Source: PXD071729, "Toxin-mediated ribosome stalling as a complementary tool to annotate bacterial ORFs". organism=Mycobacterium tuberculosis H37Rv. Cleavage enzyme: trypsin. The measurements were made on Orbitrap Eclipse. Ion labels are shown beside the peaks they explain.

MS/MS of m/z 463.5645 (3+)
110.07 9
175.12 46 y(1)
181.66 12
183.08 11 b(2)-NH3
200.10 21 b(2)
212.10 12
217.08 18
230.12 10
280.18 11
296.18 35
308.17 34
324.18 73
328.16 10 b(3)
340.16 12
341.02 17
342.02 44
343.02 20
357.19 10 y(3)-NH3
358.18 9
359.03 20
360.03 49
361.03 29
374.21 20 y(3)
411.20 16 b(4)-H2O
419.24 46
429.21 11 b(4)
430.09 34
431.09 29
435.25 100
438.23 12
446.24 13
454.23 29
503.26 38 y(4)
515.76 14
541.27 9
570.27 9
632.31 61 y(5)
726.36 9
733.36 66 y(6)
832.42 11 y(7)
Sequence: AQQTQVTEEQAR
P(correct): 0.99
Modified residues: none | Formula: C55H93N19O23 | Calculated mass: 1387.6692 Da | Explained intensity: 31% | Bonds covered: 9 of 11 | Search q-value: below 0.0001 | Protein: Probable acyl-CoA dehydrogenase FadE10 (fadE10, P9WQF7) | Location: 2-13 | Precursor neutral mass: 1387.672 Da | Residues whose order the peaks leave open: A1-Q2, Q10-A11